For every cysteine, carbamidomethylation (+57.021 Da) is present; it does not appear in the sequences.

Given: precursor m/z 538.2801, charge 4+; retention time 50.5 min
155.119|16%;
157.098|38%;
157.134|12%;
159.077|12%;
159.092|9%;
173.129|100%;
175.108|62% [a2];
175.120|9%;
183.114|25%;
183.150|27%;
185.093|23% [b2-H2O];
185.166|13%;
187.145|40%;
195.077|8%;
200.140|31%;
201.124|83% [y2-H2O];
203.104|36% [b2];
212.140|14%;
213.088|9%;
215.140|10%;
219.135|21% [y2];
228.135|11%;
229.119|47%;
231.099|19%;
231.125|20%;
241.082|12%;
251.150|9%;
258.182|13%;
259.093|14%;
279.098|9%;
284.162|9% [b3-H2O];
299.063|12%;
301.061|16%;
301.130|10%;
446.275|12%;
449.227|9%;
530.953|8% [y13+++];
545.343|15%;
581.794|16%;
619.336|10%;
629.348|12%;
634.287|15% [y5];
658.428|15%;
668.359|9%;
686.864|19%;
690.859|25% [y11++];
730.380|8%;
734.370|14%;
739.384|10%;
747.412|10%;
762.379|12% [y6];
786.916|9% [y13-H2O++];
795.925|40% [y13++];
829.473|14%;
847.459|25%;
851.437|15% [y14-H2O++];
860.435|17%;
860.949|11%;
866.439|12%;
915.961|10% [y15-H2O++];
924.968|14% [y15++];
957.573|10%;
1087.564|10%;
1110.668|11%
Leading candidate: TTVEEPIHIRPDKHYN[Deamidated]SI - 0.85 or none of these - 0.15
Modifications: deamidation on N16 | Elemental formula: C95H148N26O31 | Monoisotopic mass: 2149.0804 Da | Explained intensity: 31% | Backbone bonds with an ion: 7 of 17 | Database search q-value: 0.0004 | Organism: Kuenenia stuttgartiensis | Neutral mass: 2149.091 Da

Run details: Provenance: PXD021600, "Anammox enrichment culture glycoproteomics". Species listed for the study: Candidatus Kuenenia stuttgartensis and Candidatus Brocadia sapporoensis. The sample: material: enrichment culture biomass. The sample was digested using trypsin. Measured on Q Exactive (HCD).